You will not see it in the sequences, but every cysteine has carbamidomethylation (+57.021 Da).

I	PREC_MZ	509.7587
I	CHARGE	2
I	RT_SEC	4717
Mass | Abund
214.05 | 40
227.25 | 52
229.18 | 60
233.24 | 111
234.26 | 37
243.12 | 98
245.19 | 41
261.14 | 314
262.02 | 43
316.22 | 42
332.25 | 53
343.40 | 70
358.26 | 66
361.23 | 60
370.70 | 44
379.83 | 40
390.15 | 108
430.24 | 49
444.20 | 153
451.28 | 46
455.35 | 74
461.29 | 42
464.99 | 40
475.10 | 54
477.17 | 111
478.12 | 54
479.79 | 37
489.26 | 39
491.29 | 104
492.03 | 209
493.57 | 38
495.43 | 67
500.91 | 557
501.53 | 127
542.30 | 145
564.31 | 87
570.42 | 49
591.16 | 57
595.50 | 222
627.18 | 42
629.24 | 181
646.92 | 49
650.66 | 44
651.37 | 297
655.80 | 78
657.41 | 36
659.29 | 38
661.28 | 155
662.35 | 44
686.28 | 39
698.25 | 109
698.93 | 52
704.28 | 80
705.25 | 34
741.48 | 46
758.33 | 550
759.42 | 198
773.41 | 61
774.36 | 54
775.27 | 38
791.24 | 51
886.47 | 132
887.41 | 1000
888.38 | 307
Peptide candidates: {"LFPPSSEEL": "almost certain"}
Mods: none
Chemical formula: C47H71N9O16
Mass error: +1.0 ppm
Matched intensity: 56%
Bond coverage: 6 of 8
Measured neutral mass: 1017.503 Da
Termini: one end was not made by the enzyme
Residues the ladder does not order: L1-F2
Fragment ions:
a2 233.24
b2-H2O or y2-H2O 243.12
y2 or b2 261.14
b3 358.26
y3 390.15
b4 455.35
y4 477.17
precursor-H2O++ 500.91
b5 542.30
y5 564.31
b6 629.24
y6 661.28
y6 iso1 662.35
y7 758.33
y7 iso1 759.42
b8 887.41
b8 iso1 888.38

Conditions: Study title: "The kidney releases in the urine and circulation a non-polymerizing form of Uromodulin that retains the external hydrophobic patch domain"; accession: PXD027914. Sample from Homo sapiens. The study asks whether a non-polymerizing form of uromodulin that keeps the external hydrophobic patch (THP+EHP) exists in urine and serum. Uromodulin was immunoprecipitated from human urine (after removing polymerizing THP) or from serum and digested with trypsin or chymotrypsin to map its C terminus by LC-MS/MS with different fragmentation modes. Sample details: method: Orbitrap Fusion Lumos, chymotrypsin digest, CID. Digestion was done with chymotrypsin. The experiment used CID for fragmentation. Low-resolution MS/MS; allow 0.5 m/z on fragment masses.